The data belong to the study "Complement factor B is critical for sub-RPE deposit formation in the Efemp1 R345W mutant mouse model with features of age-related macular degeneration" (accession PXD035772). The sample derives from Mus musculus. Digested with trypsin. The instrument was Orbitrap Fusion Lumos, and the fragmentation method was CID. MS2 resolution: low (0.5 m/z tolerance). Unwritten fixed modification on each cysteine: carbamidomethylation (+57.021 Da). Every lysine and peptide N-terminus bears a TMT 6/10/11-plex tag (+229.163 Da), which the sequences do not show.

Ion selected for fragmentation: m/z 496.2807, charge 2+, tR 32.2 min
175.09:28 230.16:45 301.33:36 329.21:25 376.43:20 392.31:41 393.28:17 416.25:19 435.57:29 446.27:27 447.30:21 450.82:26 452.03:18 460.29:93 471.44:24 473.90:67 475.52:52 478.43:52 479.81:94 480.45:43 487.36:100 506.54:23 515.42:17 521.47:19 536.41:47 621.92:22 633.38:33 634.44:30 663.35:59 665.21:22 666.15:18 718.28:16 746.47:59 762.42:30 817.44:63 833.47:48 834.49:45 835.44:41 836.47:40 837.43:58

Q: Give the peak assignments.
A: {"175.09": "y1", "301.33": "a1", "329.21": "b1", "446.27": "y4", "487.36": "prec-H2O(2+)", "633.38": "b4", "663.35": "y6", "746.47": "b5", "817.44": "b6"}

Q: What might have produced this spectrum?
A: VGCSIAR
Confidence: high

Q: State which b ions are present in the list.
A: b1, b4, b5 and b6.